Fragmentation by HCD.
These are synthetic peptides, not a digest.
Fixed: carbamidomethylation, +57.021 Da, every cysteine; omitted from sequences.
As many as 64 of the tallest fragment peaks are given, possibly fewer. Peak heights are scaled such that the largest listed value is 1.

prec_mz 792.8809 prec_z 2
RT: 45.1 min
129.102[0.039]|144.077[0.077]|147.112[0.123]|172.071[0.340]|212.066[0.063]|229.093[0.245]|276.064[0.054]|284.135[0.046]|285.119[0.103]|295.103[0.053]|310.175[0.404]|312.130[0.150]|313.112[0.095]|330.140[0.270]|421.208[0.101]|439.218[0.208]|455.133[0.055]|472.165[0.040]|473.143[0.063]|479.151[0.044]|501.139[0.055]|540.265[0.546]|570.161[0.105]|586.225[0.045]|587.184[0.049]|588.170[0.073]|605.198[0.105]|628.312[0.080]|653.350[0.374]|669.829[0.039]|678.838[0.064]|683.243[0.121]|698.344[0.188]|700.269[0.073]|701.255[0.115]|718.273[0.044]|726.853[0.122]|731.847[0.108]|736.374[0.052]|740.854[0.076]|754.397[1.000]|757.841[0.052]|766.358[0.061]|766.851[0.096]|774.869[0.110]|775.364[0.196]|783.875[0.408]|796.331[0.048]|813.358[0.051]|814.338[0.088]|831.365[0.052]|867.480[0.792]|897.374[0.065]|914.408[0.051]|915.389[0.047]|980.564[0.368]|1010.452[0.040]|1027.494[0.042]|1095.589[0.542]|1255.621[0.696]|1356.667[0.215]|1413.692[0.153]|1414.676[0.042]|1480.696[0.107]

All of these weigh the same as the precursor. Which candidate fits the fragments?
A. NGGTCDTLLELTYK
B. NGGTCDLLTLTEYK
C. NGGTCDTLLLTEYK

Answer: B

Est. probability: 99%
Peak identities:
y6 754.397
y7 867.480
y10 1255.621
y4 540.265
y9 1095.589
precursor-H2O^2 783.875
y2 310.175
y5 653.350
y8 980.564
b2 172.071
b4 330.140
b3 229.093
y11 1356.667
y3 439.218
y12-H2O^2 698.344
y12 1413.692
b4-H2O 312.130
y1 147.112
y13-H2O^2 726.853
b7-NH3 701.255
b6 605.198
y3-H2O 421.208
b4-NH3 313.112
b8-NH3 814.338
y10^2 628.312
a2 144.077
b6-NH3 588.170
b7-H2O 700.269
y11^2 678.838
b3-NH3 212.066
b5-NH3 473.143
int CD 276.064
b8 831.365
b8-H2O 813.358
b9-H2O 914.408
b6-H2O 587.184
b9-NH3 915.389
b10-H2O 1027.494
b5-H2O 472.165
y1-H2O 129.102
y11-H2O^2 669.829